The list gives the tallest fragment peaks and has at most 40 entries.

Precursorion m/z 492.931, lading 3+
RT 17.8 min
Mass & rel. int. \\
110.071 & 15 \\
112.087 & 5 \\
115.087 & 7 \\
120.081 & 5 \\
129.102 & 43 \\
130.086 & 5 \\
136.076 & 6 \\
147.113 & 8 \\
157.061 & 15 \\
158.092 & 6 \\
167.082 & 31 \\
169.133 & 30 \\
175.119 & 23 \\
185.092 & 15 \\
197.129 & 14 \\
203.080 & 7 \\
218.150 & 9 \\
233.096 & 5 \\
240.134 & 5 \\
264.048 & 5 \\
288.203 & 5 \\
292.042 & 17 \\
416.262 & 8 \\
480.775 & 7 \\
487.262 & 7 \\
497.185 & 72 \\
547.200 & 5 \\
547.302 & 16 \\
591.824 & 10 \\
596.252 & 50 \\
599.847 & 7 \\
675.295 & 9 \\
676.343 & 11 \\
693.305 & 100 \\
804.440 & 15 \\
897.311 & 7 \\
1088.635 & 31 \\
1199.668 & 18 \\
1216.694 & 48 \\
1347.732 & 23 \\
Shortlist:
#1 EMQKRKEMQLR (prob. 0.99)
Modifications: none | Elemental formula: C60H109N21O18S2 | Explained intensity: 31% | Cleavages seen: 10 of 10 | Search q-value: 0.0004 | Protein match: Splicing factor, proline- and glutamine-rich (SFPQ, P23246) | Neutral mass: 1475.771 Da | Order not shown by the fragments: none
What each peak is:
112.087 → Imm-R-NH3
158.092 → y1-NH3
175.119 → y1
233.096 → a2
288.203 → y2
416.262 → y3
480.775 → y7++
547.302 → y4
599.847 → y9-H2O++
676.343 → y5
804.440 → y6
1088.635 → y8
1199.668 → y9-NH3
1216.694 → y9
1347.732 → y10

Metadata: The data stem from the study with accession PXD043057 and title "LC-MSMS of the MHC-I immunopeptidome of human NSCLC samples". The biological material was derived from Homo sapiens. The sample: material: lung tumor tissue; clinical group: non-small cell lung carcinoma; extract: MHC class I immunoprecipitation (W6/32), eluted peptides. The peptides were not produced by a protease digestion step. Note that the instrument was orbitrap.